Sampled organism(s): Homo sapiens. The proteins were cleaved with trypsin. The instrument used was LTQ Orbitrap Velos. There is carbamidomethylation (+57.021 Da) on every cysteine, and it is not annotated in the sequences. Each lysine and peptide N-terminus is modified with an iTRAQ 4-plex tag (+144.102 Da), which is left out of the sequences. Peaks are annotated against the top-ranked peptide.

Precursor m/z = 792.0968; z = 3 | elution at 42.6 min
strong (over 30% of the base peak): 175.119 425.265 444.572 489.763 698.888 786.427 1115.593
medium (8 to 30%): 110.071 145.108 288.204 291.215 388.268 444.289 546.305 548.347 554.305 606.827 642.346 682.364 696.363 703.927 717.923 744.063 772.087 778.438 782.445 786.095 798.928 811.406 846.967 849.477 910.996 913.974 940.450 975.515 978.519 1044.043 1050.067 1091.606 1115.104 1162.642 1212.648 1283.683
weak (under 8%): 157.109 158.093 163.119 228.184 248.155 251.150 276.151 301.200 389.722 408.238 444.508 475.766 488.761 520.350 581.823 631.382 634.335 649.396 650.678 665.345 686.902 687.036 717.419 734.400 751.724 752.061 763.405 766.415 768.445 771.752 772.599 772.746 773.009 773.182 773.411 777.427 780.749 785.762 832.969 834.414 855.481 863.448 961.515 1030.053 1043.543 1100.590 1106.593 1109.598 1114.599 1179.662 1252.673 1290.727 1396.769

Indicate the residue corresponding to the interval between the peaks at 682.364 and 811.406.
The spacing of 129.042 matches glutamate (E), whose residue mass is 129.043.

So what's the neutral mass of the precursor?
Neutral mass: 2373.269 Da; formula: (m/z − 1.00728) × 3.

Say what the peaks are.
175.119 → y1
288.204 → y2
425.265 → y3
554.305 → y4
682.364 → y5
811.406 → y6
940.450 → y7
1212.648 → y8
606.827 → y8++
1283.683 → y9
642.346 → y9++
1396.769 → y10
698.888 → y10++
763.405 → y11++
798.928 → y12++
863.448 → y13++
913.974 → y14++
1050.067 → y15++
276.151 → b1
548.347 → b2
649.396 → b3
778.438 → b4
389.722 → b4++
849.477 → b5
978.519 → b6
489.763 → b6++
1091.606 → b7
546.305 → b7++
1162.642 → b8
581.823 → b8++
717.923 → b9++
782.445 → b10++
846.967 → b11++
910.996 → b12++
975.515 → b13++
1044.043 → b14++
1100.590 → b15++
157.109 → y1-H2O
158.093 → y1-NH3
408.238 → y3-NH3
631.382 → b3-H2O
248.155 → a1
520.350 → a2
786.095 → parent-H2O+++
786.427 → parent-NH3+++
251.150 → int. HL
110.071 → H immonium
145.108 → whole tag

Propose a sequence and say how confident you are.
1. MKTEAELAKEEQEHLR (firm, 99%)